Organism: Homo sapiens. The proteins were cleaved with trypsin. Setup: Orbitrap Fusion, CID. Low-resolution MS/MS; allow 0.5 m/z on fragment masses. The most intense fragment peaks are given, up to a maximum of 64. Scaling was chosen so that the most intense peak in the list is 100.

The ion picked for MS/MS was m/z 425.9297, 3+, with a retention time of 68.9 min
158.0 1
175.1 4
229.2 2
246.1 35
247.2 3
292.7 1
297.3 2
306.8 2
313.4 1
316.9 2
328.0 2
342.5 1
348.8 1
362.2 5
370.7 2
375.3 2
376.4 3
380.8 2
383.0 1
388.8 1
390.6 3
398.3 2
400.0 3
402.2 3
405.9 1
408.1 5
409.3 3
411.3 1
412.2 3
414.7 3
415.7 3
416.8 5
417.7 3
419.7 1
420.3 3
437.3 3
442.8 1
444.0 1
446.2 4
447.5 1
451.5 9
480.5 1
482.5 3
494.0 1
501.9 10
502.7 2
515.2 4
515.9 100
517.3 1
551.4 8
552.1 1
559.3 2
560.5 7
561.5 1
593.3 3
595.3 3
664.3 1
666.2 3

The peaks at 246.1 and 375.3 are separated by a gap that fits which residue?
The interval measures 129.2 and matches glutamate (E), residue mass 129.0.

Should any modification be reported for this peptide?
Yes. Modification list: a TMT 6/10/11-plex tag on the N-terminus.

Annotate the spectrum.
{"b7++": 515.9, "y2+": 246.1, "b6++": 451.5, "b8++": 551.4, "y1+": 175.1, "y4+": 446.2, "y5+": 593.3, "y3+": 375.3, "y5++": 297.3}

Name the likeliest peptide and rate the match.
(+229.16)-RLLAFAEAR, almost certain

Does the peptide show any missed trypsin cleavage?
The count is 1, after R1.

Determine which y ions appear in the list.
y1, y2, y3, y4 and y5.

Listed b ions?
b6, b7 and b8.